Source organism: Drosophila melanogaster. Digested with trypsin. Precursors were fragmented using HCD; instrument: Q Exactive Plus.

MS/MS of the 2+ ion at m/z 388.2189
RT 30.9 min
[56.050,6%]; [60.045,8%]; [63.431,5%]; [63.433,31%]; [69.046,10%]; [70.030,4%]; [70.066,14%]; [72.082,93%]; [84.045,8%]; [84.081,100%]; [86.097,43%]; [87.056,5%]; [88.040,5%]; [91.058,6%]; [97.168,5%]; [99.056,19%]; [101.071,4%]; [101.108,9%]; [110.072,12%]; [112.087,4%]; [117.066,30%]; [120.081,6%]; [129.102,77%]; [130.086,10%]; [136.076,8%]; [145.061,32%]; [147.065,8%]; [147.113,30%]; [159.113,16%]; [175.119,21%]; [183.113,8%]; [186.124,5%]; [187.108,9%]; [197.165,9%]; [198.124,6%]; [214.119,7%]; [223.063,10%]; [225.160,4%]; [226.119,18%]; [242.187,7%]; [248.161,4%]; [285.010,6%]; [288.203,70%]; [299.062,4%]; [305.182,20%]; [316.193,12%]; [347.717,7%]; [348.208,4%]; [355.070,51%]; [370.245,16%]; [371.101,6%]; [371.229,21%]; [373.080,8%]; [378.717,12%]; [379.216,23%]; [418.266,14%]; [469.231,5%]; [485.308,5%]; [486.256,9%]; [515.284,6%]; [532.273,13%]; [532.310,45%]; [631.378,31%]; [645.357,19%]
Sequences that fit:
1) GSVNLGTK [almost certain]
Chemical formula: C32H58N10O12 | Calculated mass: 774.4236 Da | Mass error: -0.4 ppm | Backbone bonds with an ion: 6 of 7 | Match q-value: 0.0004 | Protein match: Proteasome-associated protein ECM29 homolog (CG8858, Q9V677) | Position in protein: 1393-1400 | Observed mass: 774.423 Da | Order taken from the database: G1-S2
Ions assigned: 60.045: imm. S | 72.082: imm. V | 84.081: imm. K-NH3 | 86.097: imm. L/I | 87.056: imm. N | 101.108: imm. K | 117.066: a_2 | 129.102: y_1-H2O | 130.086: y_1-NH3 | 145.061: b_2 | 147.113: y_1 | 226.119: b_3-H2O | 248.161: y_2 | 305.182: y_3 | 316.193: y_6++ | 379.216: p-H2O++ | 418.266: y_4 | 515.284: y_5-NH3 | 532.310: y_5 | 631.378: y_6